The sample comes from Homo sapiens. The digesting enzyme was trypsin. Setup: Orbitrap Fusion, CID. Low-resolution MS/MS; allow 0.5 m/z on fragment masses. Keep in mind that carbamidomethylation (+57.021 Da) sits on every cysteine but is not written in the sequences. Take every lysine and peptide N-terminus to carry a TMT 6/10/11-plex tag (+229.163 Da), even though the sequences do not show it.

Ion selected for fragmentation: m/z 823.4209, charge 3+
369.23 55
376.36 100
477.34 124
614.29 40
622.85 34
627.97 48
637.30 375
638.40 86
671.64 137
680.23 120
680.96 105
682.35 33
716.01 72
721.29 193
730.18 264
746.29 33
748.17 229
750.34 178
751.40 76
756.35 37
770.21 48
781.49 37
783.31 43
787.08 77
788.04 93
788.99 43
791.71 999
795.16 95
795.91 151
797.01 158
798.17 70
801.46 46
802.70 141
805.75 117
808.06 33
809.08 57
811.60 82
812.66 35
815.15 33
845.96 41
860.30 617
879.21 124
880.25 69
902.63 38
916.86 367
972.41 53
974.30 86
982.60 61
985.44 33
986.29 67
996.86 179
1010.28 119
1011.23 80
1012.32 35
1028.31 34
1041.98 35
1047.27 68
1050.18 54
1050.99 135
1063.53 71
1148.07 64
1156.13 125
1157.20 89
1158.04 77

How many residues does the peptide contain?
A total of 16 residues.

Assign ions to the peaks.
{"y1": 376.36, "y2": 477.34, "b3": 614.29, "y3": 637.30, "y3 isotope": 638.40, "y9 2+ or b9 2+": 680.23, "b10-NH3 2+ or b10-H2O 2+": 721.29, "b10 2+": 730.18, "y4": 750.34, "y4 isotope": 751.40, "b12 2+": 860.30, "y5": 879.21, "y5 isotope": 880.25, "b13 2+": 916.86, "y14 2+": 985.44, "b14 2+": 996.86, "y6": 1010.28, "y6 isotope": 1011.23, "y15 2+": 1063.53}

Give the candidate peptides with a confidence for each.
IRDTFCSYSVMELCTK (high)

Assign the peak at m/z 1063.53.
The peak at m/z 1063.53 is the ion y15 2+, which here means the last 15 residues (RDTFCSYSVMELCTK), charge 2+.